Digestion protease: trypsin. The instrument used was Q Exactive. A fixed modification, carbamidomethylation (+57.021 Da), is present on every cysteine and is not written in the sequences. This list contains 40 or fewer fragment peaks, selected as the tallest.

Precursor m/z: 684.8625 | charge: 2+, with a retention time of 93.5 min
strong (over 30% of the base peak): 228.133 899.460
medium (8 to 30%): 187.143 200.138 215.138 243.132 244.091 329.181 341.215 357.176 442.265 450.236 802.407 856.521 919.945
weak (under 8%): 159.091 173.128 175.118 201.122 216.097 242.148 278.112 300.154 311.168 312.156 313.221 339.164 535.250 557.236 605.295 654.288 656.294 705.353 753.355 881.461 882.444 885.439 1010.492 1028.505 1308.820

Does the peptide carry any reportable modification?
No modification to report.

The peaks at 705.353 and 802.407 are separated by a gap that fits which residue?
The difference is 97.054, which corresponds to proline (P), residue mass 97.053.

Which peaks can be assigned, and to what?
[(535.250, "y_4"), (705.353, "y_6"), (802.407, "y_7"), (899.460, "y_8"), (450.236, "y_8 2+"), (1028.505, "y_9"), (228.133, "b_3"), (341.215, "b_4"), (881.461, "y_8-H2O"), (882.444, "y_8-NH3"), (1010.492, "y_9-H2O"), (200.138, "a_3"), (313.221, "a_4"), (215.138, "internal LE-CO"), (243.132, "internal LE"), (557.236, "internal PGICE"), (654.288, "internal PPGICE")]

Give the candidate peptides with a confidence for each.
GGILEPPGICEVK (99%)

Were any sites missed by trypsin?
None present.

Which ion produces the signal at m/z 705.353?
m/z: 705.353 | Ion: y_6 | Description: the last 6 residues (GICEVK), charge 1+